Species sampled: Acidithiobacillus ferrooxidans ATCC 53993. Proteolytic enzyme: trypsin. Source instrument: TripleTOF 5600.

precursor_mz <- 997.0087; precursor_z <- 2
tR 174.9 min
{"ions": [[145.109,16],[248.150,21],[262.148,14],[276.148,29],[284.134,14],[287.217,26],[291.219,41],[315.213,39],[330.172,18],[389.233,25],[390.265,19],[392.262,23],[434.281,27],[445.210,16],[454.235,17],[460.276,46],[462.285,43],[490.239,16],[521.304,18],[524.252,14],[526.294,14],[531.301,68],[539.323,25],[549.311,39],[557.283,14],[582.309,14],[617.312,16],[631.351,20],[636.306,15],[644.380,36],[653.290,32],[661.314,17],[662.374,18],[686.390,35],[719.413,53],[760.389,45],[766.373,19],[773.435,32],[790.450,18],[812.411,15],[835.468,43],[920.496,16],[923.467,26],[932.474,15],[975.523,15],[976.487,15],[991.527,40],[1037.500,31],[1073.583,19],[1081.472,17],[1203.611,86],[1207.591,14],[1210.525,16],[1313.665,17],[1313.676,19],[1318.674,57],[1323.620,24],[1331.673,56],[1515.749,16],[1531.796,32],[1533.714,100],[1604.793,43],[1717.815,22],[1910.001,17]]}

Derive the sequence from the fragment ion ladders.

Precursor (2+) at m/z 997.0087: neutral mass 1992.003 Da.

y series, reading in from the C-terminus, initial value water plus a proton (19.018):
y1 291.219: +272.201 = K(+144.10)
y2 392.262: +101.043 = T
y3 539.323: +147.061 = F
y4 686.390: +147.067 = F
y5 773.435: +87.045 = S
y6 920.496: +147.061 = F
y7 991.527: +71.031 = A
y9 1203.611: +212.084 = maybe D + P; order not shown
y ion 1331.673: +128.062 = maybe Q, or A + G; order not shown
y ion 1531.796: +200.123 = maybe L/I + S, or T + V; order not shown
MH+ - last y ion: 461.21 = maybe M + W, after taking off the terminal +144.10; order not shown

b series, reading in from the N-terminus, initial value a proton (1.007):
b2 315.213: +314.206 = maybe A + V, or G + L/I, after taking off the terminal +144.10; order not shown
b3 462.285: +147.072 = F
b4 549.311: +87.026 = S
b6 719.413: +170.102 = maybe A + V, or G + L/I; order not shown
b7 790.450: +71.037 = A
b ion 1073.583: +283.133 = maybe P + W; order not shown

Between the cleavages of b 549.311 and y 1331.673, by the precursor mass: 113.03 = L/I
Between the cleavages of b 719.413 and y 1331.673, by the precursor mass: 57.07 = G

From these steps alone: (314.206 Da)FSLGA(212.084 Da)AFSFFTK[iTRAQ4plex]. L is written for L/I.

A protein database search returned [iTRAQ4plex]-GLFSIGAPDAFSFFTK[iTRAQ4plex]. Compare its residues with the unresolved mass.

314.206 = [iTRAQ4plex]-GL (calculated 314.208)
212.084 = PD (calculated 212.080)
The whole peptide comes to 1992.060 Da, against 1992.003 measured.

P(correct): 90%
Ion assignments: {"1203.611": "y9", "531.301": "b4-H2O", "1331.673": "y11", "719.413": "b6", "462.285": "b3", "291.219": "y1", "991.527": "y7", "549.311": "b4", "315.213": "b2", "644.380": "b5-H2O", "686.390": "y4", "773.435": "y5", "1531.796": "y13", "434.281": "a3", "287.217": "a2", "539.323": "y3", "392.262": "y2", "1073.583": "b10", "790.450": "b7", "1313.665": "y11-H2O", "145.109": "whole tag", "920.496": "y6"}